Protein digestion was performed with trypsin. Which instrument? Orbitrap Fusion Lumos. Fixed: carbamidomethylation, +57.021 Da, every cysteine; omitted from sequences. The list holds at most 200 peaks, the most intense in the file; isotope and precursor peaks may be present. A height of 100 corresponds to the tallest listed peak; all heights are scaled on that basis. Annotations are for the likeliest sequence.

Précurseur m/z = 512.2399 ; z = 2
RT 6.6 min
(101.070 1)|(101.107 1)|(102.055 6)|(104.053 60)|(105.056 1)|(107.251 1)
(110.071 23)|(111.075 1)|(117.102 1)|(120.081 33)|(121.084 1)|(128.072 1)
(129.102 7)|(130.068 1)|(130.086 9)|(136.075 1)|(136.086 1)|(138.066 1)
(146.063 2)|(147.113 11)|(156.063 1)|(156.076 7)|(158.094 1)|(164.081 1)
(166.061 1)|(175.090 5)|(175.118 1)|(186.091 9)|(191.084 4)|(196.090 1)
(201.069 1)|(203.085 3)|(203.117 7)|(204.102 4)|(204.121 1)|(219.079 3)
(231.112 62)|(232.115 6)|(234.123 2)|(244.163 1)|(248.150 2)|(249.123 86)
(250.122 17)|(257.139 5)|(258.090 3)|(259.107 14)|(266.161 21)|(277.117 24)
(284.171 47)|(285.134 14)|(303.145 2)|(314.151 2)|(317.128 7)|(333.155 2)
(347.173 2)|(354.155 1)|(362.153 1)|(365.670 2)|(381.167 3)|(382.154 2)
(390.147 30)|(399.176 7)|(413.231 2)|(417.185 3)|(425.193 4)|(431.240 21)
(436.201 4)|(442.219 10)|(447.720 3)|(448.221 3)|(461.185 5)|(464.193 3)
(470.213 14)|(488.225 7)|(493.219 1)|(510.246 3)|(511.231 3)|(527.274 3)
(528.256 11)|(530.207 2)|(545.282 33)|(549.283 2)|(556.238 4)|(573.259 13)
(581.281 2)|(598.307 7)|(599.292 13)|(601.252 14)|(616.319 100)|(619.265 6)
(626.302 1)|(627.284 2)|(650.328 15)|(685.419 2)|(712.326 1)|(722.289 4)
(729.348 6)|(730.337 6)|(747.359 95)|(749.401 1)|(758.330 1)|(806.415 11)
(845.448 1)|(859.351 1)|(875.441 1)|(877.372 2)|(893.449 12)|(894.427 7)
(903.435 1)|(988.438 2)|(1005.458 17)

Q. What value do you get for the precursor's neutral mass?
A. That works out to 1022.465 Da: (m/z − 1.00728) × 2.

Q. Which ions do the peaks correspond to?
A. 616.319 (y5), 747.359 (y6), 249.123 (a2), 104.053 (imm. M), 284.171 (y2), 120.081 (imm. F), 545.282 (y4), 390.147 (b3-H2O), 277.117 (b2), 110.071 (imm. H), 266.161 (y2-H2O), 431.240 (y3), 259.107 (b2-H2O), 470.213 (internal ANFH), 285.134 (internal FH), 599.292 (y5-NH3), 528.256 (y4-NH3), 147.113 (y1), 130.086 (y1-NH3), 399.176 (internal NFH), 317.128 (internal MAN), 894.427 (y7), 129.102 (y1-H2O), 730.337 (y6-NH3), 102.055 (a1), 175.090 (internal MA-CO), 257.139 (internal FH-CO), 461.185 (b4-H2O), 722.289 (b6-H2O), 203.085 (internal MA), 448.221 (y7^2 M+1), 464.193 (internal FMAN), 527.274 (y4-H2O), 447.720 (y7^2), 413.231 (y3-H2O), 365.670 (y6-NH3^2), 333.155 (internal ANF), 877.372 (b7), 121.084 (imm. F M+1), 105.056 (imm. M M+1), 111.075 (imm. H M+1), 859.351 (b7-H2O), 101.107 (imm. K)

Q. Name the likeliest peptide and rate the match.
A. {"EFMANFHK": "high"}

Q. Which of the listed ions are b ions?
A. b2 and b7.